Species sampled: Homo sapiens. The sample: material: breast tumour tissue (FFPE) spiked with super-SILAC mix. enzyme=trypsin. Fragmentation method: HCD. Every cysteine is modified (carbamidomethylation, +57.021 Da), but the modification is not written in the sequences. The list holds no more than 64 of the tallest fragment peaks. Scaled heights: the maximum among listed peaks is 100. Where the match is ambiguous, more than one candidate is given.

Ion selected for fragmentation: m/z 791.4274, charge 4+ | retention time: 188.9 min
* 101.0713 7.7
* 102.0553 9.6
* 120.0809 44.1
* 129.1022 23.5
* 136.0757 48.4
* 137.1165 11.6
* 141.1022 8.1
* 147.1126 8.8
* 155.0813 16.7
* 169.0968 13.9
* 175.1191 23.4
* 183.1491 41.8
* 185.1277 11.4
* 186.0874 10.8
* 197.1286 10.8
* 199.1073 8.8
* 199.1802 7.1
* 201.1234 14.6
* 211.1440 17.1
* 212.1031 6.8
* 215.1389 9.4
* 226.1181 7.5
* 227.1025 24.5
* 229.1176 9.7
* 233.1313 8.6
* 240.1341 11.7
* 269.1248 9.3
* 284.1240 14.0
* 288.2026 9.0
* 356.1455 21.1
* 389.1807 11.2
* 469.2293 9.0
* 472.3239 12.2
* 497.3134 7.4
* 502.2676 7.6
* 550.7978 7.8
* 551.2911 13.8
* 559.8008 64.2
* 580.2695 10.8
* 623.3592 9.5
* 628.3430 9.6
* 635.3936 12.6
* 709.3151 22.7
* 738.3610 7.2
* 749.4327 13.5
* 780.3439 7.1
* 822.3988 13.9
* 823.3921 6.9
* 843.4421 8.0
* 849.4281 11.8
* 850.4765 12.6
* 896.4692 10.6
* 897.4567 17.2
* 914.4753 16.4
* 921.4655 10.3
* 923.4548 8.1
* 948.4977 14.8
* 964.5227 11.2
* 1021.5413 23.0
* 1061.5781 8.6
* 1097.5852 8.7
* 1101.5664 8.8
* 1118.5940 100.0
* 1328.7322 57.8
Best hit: QYKLFYAPAAGGPEELVPIPGNTNYAILR, good, 90%
PTMs: none
Chemical formula: C148H224N36O41
Theoretical neutral mass: 3161.6550 Da
Error: +8.1 ppm
Explained intensity: 74%
From protein: Collagen alpha-1(XII) chain (COL12A1, Q99715)
Position in protein: 1873-1901
Organism: Homo sapiens
Order not shown by the fragments: Q1-Y6, P8-V17, P18-I19, A26-I27
Peak identities: 1118.5940: y(10)+ | 559.8008: y(10)++ | 1328.7322: y(12)+ | 136.0757: Imm-Y | 120.0809: Imm-F | 183.1491: internal-PI-CO | 227.1025: internal-PE | 175.1191: y(1)+ | 1021.5413: y(9)+ | 356.1455: internal-PEE | 897.4567: b(7)-NH3+ | 211.1440: internal-PI | 155.0813: internal-GP | 914.4753: b(7)+ | 284.1240: internal-GPE | 169.0968: internal-AP | 551.2911: y(10)-NH3++ | 749.4327: y(6)+ | 850.4765: y(7)+ | 635.3936: y(5)+ | 472.3239: y(4)+ | 240.1341: internal-APA | 185.1277: internal-AI | 964.5227: y(8)+ | 186.0874: internal-AGG | 197.1286: internal-VP | 896.4692: b(7)-H2O+ | 102.0553: Imm-E | 269.1248: internal-PGN | 469.2293: internal-PEEL | 288.2026: y(2)+ | 1101.5664: y(10)-NH3+ | 199.1073: internal-PE-CO | 141.1022: internal-AP-CO | 843.4421: b(6)+ | 550.7978: y(10)-H2O++ | 101.0713: a(1)+ | 502.2676: y(9)-H2O++ | 212.1031: internal-GGP